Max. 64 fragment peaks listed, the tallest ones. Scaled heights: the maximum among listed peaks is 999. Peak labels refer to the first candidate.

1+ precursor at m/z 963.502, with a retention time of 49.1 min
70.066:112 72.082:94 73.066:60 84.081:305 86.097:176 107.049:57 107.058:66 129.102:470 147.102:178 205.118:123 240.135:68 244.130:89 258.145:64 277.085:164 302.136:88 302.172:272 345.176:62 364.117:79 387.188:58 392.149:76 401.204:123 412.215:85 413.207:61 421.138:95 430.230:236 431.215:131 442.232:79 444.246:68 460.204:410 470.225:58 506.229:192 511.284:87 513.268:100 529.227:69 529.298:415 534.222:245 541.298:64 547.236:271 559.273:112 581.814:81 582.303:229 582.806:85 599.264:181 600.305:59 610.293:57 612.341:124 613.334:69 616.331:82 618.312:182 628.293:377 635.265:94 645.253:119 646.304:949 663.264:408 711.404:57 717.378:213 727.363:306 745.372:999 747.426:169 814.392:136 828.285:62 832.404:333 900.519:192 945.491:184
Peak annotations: 747.43 (y7), 345.18 (b3), 460.20 (b4), 547.24 (b5), 646.30 (b6), 745.37 (b7), 832.40 (b8), 529.23 (b5-H2O), 628.29 (b6-H2O), 727.36 (b7-H2O), 814.39 (b8-H2O), 618.31 (a6), 717.38 (a7), 945.49 (parent-H2O), 240.14 (internal EK-H2O), 244.13 (internal KD), 258.15 (internal EK), 302.14 (internal DSV), 401.20 (internal DSVV), 430.23 (internal KDSV), 72.08 (imm(V)), 84.08 (imm(K-NH3)), 86.10 (imm(L/I))
Candidate: SEKDSVVSL
ID confidence: 0.99
Not ruled out: none found
Molecular formula: C40H70N10O17
Calculated mass: 962.4920 Da
Explained intensity: 52%
Bond coverage: 7 of 8
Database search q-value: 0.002
Observed mass: 962.495 Da
Order taken from the database: S1-E2
Looks chimeric with: M(ox)ESGIEPSV/1 at m/z 964.43, with 205.12 (y2), 277.09 (b2), 302.17 (y3), 364.12 (b3), 421.14 (b4), 431.22 (y4), 534.22 (b5), 663.26 (b6)

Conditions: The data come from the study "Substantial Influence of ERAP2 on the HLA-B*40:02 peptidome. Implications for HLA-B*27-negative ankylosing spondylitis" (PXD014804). The origin of the sample is Homo sapiens. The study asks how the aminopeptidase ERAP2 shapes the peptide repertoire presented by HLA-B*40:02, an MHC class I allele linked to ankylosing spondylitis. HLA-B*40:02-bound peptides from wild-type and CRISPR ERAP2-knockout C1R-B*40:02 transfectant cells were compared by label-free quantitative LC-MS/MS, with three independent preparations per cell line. Experimental condition: strain: HMy2.C1R transfected with HLA-B*40:02; material: B lymphoblastoid cells; extract: HLA class I-bound peptides (W6/32 immunoaffinity, acid elution). Protease digestion: not performed. Instrument used: Q Exactive. Fragmentation used: HCD.